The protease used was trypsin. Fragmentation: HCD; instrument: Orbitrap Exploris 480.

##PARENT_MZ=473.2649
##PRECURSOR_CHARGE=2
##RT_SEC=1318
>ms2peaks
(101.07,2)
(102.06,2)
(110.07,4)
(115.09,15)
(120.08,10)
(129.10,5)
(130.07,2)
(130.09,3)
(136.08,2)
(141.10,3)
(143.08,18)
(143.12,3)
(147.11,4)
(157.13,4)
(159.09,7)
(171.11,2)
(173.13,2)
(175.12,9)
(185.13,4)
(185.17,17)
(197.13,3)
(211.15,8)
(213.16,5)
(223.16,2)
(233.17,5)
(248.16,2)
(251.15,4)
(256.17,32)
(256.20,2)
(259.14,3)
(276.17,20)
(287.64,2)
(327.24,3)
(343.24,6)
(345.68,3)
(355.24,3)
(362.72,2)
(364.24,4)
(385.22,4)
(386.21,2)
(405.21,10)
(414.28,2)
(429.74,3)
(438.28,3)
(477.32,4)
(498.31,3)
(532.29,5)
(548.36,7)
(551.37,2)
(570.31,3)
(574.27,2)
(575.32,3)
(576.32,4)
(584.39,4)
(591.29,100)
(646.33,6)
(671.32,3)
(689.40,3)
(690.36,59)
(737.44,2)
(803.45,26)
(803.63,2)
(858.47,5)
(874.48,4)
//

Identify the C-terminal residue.
Arginine [R].

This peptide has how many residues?
8 residues in total.

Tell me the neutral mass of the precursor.
Neutral mass = 2 × (m/z − 1.00728) = 944.515 Da.

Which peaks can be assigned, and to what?
  102.06 Imm-E
  115.09 a2
  143.08 b2
  157.13 internal AL-CO
  159.09 Imm-W
  175.12 y1
  185.13 internal AL
  185.17 internal LV-CO
  213.16 internal LV
  256.17 b3
  259.14 y2-NH3
  276.17 y2
  287.64 y4-NH3++
  327.24 a4
  345.68 y5++
  355.24 b4
  405.21 y3
  574.27 y4-NH3
  591.29 y4
  690.36 y5
  803.45 y6
  874.48 y7

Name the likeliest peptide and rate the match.
AALVWETR, 99%
Probably mixed in: HLIIAAGGTGLAPVK (3+), giving y1 147.11, b2 251.15, y3 343.24, b3 364.24, b4 477.32, b5 548.36